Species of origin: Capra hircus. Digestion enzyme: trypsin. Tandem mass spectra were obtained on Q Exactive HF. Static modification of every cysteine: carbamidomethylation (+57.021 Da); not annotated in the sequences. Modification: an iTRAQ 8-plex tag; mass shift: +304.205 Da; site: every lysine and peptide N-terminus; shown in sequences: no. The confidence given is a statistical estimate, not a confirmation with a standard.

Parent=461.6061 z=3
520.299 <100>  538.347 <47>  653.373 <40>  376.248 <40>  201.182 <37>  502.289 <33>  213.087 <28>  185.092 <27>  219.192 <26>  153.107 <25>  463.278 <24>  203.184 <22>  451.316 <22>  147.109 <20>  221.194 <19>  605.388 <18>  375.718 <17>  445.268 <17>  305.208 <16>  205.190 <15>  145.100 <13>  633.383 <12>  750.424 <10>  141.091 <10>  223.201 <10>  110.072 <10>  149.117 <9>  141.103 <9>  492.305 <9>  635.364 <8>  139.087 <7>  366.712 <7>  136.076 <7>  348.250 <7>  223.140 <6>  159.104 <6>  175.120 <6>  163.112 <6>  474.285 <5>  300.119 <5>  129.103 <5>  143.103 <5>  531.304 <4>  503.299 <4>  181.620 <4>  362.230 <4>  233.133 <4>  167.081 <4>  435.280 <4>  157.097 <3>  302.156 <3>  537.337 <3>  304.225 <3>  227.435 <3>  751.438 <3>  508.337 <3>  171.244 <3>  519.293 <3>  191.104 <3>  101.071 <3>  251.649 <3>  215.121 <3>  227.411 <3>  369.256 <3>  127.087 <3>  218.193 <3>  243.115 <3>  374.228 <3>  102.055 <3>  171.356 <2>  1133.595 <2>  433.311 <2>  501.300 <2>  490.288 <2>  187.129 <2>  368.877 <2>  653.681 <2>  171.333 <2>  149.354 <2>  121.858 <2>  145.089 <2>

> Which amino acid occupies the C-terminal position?
Residue: lysine (K).

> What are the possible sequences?
ASGIPDSK [99%]

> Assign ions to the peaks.
451.32,y1
538.35,y2
653.37,y3
750.42,y4
375.72,y4(2+)
376.25,b1
463.28,b2
520.30,b3
633.38,b4
635.36,y3-H2O
366.71,y4-H2O(2+)
445.27,b2-H2O
502.29,b3-H2O
348.25,a1
435.28,a2
492.31,a3
605.39,a4
185.09,internal-PD-CO
213.09,internal-PD
300.12,internal-PDS
305.21,tag ion

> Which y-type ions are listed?
y1, y2, y3 and y4.

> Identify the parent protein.
NAD-dependent protein deacetylase (A0A8C2XZN2), residues 167 to 174 (other genes whose proteins hold it: 2).

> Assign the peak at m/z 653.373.
The m/z 653.373 peak is y3, meaning the last 3 residues (DSK), charge 1+.

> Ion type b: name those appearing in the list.
b1, b2, b3 and b4.